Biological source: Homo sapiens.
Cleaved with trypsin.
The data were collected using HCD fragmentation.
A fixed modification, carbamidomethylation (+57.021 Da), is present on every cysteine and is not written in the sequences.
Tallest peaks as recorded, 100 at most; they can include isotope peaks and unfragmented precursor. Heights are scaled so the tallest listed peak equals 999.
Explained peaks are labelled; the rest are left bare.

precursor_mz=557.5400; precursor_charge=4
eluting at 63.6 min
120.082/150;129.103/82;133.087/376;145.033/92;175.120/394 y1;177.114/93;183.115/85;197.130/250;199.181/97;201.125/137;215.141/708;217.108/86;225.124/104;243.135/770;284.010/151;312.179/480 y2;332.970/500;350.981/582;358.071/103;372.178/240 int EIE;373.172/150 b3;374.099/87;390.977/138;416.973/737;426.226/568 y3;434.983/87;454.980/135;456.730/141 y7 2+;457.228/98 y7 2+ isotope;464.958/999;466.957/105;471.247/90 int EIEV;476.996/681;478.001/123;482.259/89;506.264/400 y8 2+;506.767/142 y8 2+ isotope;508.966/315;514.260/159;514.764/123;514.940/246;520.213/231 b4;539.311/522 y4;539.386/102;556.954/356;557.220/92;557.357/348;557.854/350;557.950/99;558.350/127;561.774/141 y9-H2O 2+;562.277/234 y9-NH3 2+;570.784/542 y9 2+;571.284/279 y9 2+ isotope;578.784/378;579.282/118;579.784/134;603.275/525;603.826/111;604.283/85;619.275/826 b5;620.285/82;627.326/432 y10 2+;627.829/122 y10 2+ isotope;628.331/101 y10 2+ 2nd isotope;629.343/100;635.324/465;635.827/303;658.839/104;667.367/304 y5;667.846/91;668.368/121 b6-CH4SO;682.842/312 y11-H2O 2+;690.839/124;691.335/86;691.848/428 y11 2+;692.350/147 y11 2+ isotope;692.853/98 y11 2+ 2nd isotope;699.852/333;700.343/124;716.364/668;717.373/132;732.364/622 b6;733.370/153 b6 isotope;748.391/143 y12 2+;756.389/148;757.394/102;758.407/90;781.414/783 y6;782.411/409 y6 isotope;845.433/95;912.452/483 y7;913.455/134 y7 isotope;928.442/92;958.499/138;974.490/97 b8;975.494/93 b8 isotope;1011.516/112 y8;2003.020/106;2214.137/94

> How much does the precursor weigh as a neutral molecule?
Computed: 2226.131 Da. Method: (m/z − 1.00728) × 4.

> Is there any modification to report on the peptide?
Yes, it bears oxidation on M4.

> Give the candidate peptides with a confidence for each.
- DKEM[+15.9949]VLLEIEVMNQLNHR (prob. 99%)

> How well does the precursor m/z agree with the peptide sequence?
Theoretical m/z 557.5357; mass error +7.7 ppm.

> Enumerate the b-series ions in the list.
b3, b4, b5, b6 and b8.